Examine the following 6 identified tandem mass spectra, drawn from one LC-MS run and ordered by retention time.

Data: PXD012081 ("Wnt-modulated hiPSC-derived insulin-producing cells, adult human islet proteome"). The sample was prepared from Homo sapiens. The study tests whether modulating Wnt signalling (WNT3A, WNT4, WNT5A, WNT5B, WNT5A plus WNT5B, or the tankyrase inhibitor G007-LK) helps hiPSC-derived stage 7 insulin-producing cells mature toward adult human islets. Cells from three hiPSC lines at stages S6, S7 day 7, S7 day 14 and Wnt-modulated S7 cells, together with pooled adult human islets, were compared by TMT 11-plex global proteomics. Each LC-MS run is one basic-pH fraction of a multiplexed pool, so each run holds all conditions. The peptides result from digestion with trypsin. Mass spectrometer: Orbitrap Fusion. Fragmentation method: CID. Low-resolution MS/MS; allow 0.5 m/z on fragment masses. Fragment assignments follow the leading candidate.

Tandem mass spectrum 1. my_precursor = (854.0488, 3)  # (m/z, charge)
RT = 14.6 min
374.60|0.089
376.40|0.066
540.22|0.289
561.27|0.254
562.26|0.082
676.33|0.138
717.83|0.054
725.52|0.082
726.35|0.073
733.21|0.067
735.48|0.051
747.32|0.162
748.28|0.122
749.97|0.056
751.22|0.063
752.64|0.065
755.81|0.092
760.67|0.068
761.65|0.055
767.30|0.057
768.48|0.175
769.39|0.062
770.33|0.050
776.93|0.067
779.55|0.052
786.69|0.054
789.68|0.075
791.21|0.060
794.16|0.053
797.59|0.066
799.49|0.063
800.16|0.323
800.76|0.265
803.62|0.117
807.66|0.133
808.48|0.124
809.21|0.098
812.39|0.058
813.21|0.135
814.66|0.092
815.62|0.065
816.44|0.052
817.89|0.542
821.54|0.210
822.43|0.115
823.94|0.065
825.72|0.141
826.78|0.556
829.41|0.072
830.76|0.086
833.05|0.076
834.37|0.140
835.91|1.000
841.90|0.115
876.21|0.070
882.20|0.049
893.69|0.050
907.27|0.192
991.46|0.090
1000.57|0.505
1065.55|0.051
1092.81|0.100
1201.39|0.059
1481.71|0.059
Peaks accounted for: 376.40 -> y1; 561.27 -> y3; 676.33 -> y4; 747.32 -> y5; 876.21 -> y6; 1481.71 -> y11; 540.22 -> b7++; 1000.57 -> b15++; 1092.81 -> b17++; 991.46 -> b15-H2O++; 374.60 -> b4++ or y5++; 907.27 -> b13++ or y14++; 562.26 -> y3 13C
Proposed sequence: [+229.1629]-C[+57.0215]RSDSEDEC[+57.0215]STQEADGQK[+229.1629] - 90%
Modified residues: a TMT 6/10/11-plex tag on the N-terminus, carbamidomethylation on C1, carbamidomethylation on C9 and a TMT 6/10/11-plex tag on K18
Backbone bonds with an ion: 6 of 17
Residues the ladder does not order: C1-D7, E8-Q12, G16-Q17

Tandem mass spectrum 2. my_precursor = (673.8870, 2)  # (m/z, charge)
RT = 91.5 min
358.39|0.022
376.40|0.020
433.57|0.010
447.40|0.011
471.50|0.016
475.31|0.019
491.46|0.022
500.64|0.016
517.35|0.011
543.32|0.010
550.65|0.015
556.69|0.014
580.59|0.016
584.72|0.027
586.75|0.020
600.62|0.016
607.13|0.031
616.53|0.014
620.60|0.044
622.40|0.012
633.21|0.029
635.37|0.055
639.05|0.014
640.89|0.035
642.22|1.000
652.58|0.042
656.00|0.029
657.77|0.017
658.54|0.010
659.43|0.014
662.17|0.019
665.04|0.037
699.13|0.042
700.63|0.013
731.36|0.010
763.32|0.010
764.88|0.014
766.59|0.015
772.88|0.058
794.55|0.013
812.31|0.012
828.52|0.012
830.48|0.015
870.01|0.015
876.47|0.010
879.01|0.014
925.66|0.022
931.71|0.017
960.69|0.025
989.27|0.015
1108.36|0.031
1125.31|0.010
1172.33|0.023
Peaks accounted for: 358.39 -> b1; 584.72 -> b3; 665.04 -> p-H2O++
Proposed sequence: [+229.1629]-QLLM[+15.9949]VGGLDR - 90%
Modified residues: a TMT 6/10/11-plex tag on the N-terminus and oxidation on M4
Backbone bonds with an ion: 2 of 9
Protein's organism: Homo sapiens
Residues the ladder does not order: M4-R10

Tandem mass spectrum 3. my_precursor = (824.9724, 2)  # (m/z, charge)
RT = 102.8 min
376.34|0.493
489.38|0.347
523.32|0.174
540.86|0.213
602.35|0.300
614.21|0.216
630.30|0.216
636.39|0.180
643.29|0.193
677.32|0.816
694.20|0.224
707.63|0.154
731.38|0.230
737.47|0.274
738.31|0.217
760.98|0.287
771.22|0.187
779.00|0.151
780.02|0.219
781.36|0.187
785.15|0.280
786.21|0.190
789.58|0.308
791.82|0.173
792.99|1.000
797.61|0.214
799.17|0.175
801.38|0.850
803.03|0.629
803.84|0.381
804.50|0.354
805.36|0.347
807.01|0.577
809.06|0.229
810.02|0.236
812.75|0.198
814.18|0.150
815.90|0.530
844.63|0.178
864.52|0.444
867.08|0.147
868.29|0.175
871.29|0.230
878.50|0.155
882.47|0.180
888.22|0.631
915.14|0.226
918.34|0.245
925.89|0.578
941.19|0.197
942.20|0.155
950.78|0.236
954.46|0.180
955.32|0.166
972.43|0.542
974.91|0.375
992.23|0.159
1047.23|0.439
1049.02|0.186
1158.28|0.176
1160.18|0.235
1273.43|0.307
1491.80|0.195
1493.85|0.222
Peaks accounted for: 376.34 -> y1; 489.38 -> y2; 602.35 -> y3; 731.38 -> y4; 844.63 -> y5; 972.43 -> y6; 630.30 -> y9++; 677.32 -> b4; 918.34 -> b6; 1047.23 -> b7; 1273.43 -> b9; 954.46 -> y6-H2O; 815.90 -> p-H2O++
Proposed sequence: [+229.1629]-C[+57.0215]TADQLEILK[+229.1629] - 99%
Modified residues: a TMT 6/10/11-plex tag on the N-terminus, carbamidomethylation on C1 and a TMT 6/10/11-plex tag on K10
Backbone bonds with an ion: 7 of 9
Protein's organism: Homo sapiens
Residues the ladder does not order: T2-D4

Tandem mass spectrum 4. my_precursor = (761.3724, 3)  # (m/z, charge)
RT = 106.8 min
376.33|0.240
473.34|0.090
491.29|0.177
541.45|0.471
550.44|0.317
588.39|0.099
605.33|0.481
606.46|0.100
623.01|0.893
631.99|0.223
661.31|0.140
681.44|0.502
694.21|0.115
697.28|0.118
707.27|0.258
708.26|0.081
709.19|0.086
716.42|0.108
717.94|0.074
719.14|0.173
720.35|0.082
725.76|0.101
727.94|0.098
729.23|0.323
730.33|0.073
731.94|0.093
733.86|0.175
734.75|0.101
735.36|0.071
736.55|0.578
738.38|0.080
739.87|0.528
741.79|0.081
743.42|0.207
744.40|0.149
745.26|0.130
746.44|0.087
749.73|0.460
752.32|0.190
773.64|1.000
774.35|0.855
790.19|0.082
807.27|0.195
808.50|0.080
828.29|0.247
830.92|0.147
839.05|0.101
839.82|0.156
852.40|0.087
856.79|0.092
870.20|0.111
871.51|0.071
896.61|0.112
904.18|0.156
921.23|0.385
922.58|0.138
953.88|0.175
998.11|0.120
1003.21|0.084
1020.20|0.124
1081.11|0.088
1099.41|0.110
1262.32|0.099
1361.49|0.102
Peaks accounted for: 376.33 -> y1; 491.29 -> y2; 605.33 -> y3; 736.55 -> y4; 807.27 -> y5; 921.23 -> y6; 707.27 -> b4; 1099.41 -> b7; 550.44 -> b7++; 631.99 -> b8++; 1361.49 -> b9; 681.44 -> b9++; 738.38 -> b10++; 773.64 -> b11++; 839.82 -> b12++; 896.61 -> b13++; 953.88 -> b14++; 473.34 -> y2-H2O; 588.39 -> y3-NH3; 852.40 -> b5-H2O; 541.45 -> b7-H2O++; 623.01 -> b8-H2O++; 729.23 -> b10-H2O++; 606.46 -> y3 13C; 708.26 -> b4 13C
Proposed sequence: [+229.1629]-C[+57.0215]M[+15.9949]AVYQTYVNAMNDK[+229.1629] - 99%
Modified residues: a TMT 6/10/11-plex tag on the N-terminus, carbamidomethylation on C1, oxidation on M2 and a TMT 6/10/11-plex tag on K15
Backbone bonds with an ion: 9 of 14
Protein's organism: Homo sapiens
Residues the ladder does not order: C1-V4, Y5-T7

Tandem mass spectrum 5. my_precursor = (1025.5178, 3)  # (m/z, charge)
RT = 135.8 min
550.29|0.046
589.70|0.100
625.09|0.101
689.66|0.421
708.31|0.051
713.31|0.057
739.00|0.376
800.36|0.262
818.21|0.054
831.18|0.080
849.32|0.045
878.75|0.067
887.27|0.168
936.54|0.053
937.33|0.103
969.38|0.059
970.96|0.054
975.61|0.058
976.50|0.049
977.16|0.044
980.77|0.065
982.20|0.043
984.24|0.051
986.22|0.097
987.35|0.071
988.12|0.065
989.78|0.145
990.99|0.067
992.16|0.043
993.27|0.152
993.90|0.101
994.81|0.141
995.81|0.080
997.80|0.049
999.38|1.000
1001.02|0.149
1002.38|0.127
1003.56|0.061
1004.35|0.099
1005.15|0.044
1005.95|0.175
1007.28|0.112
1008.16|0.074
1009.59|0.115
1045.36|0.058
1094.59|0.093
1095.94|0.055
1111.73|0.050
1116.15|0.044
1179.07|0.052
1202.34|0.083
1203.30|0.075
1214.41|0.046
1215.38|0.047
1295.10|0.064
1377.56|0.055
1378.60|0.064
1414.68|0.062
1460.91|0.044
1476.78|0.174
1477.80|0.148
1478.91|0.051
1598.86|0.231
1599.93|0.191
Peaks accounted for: 550.29 -> y3; 713.31 -> y4; 800.36 -> y5; 887.27 -> y6; 986.22 -> y7; 1202.34 -> y9; 1414.68 -> y11; 1598.86 -> y13; 849.32 -> y14++; 589.70 -> b8++; 625.09 -> b9++; 1377.56 -> b10; 689.66 -> b10++; 1476.78 -> b11; 739.00 -> b11++; 831.18 -> b13++; 937.33 -> b15++; 1094.59 -> b18++; 969.38 -> y7-NH3; 987.35 -> y7 13C; 1203.30 -> y9 13C; 1477.80 -> b11 13C; 1599.93 -> y13 13C
Proposed sequence: [+229.1629]-RPFFEEAAAEVPSPDSEVSSYSSK[+229.1629] - 99%
Modified residues: a TMT 6/10/11-plex tag on the N-terminus and a TMT 6/10/11-plex tag on K24
Backbone bonds with an ion: 11 of 23
Protein's organism: Homo sapiens
Residues the ladder does not order: R1-A8, P12-S13, P14-D15, S16-E17, S22-K24

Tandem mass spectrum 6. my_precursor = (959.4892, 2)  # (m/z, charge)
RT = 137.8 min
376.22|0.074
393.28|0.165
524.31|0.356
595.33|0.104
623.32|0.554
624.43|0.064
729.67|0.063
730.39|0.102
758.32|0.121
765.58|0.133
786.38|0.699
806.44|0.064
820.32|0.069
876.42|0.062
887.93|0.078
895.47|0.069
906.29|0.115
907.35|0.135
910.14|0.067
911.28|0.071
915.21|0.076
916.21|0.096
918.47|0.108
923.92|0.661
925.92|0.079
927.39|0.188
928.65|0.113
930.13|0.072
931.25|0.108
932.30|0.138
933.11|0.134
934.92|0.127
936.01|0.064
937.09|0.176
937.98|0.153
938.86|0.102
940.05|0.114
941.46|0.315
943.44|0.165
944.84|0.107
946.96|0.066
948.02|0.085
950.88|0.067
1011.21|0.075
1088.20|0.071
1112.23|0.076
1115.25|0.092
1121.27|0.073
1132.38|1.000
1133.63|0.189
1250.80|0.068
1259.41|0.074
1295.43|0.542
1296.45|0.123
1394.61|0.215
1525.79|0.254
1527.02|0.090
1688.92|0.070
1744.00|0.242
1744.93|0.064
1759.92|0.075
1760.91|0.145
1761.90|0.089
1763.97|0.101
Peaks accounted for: 806.44 -> y7; 907.35 -> y8; 1132.38 -> y10; 1295.43 -> y11; 1394.61 -> y12; 1525.79 -> y13; 393.28 -> b1; 524.31 -> b2; 623.32 -> b3; 786.38 -> b4; 1259.41 -> b8; 1744.00 -> b13; 595.33 -> a3; 758.32 -> a4; 624.43 -> b3 13C; 1296.45 -> y11 13C; 1744.93 -> b13 13C
Proposed sequence: [+229.1629]-YMVYPQTFALNADR - 99%
Modified residues: a TMT 6/10/11-plex tag on the N-terminus
Backbone bonds with an ion: 8 of 13
Protein's organism: Homo sapiens
Residues the ladder does not order: P5-Q6, A9-D13